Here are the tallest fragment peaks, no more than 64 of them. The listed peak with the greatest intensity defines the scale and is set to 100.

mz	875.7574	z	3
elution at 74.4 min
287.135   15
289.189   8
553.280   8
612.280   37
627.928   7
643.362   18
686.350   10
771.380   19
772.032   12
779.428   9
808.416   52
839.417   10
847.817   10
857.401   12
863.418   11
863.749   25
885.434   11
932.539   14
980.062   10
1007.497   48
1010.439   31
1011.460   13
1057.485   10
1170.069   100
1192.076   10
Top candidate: MIPAVAANIHPTGSGPTPPGM[Oxidation]PPMPGN
Assignment confidence: 55%
Ion assignments: y3 at 287.135, y6 at 612.280, y10 at 1010.439, y22 2+ at 1057.485, b17 2+ at 808.416, b21 2+ at 1007.497, b24 2+ at 1170.069

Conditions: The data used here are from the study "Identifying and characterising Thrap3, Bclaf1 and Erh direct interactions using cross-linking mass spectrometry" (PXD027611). The sample was sourced from Mus musculus. The peptides come from proteins digested with trypsin. Which instrument and fragmentation? Orbitrap Fusion Lumos and CID.